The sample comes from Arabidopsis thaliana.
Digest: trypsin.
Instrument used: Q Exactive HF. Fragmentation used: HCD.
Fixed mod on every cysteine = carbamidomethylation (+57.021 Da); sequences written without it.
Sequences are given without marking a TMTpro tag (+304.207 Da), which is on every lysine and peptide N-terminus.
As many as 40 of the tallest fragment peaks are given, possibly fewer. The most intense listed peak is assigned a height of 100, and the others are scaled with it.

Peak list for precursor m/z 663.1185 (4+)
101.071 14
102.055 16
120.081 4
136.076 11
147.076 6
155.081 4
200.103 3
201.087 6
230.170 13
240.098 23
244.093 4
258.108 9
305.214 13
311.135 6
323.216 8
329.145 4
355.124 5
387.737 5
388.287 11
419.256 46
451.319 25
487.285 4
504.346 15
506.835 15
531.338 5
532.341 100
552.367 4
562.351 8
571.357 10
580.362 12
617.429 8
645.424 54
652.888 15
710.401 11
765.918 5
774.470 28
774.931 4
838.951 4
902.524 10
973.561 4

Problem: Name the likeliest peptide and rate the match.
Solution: NLIEQAEQDYEKEK
Assignment confidence: high

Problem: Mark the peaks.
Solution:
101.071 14 Q immonium
102.055 16 E immonium
120.081 4 unassigned
136.076 11 Y immonium
147.076 6 unassigned
155.081 4 unassigned
200.103 3 internal-QA
201.087 6 internal-AE
230.170 13 unassigned
240.098 23 internal-EQ-18
244.093 4 internal-QD
258.108 9 internal-EQ
305.214 13 cleaved tag
311.135 6 internal-EQA-18
323.216 8 unassigned
329.145 4 internal-EQA
355.124 5 unassigned
387.737 5 unassigned
388.287 11 unassigned
419.256 46 b1
451.319 25 y1
487.285 4 unassigned
504.346 15 a2
506.835 15 y3^2
531.338 5 unassigned
532.341 100 b2
552.367 4 unassigned
562.351 8 y2-18
571.357 10 y4^2
580.362 12 y2
617.429 8 a3
645.424 54 b3
652.888 15 y5^2
710.401 11 y6^2
765.918 5 y7-17^2
774.470 28 b4
774.931 4 unassigned
838.951 4 y8^2
902.524 10 b5
973.561 4 b6

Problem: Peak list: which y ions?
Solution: y1, y2, y3, y4, y5, y6 and y8.

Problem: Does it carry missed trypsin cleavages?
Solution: Missed cleavage count: 1; located after K12.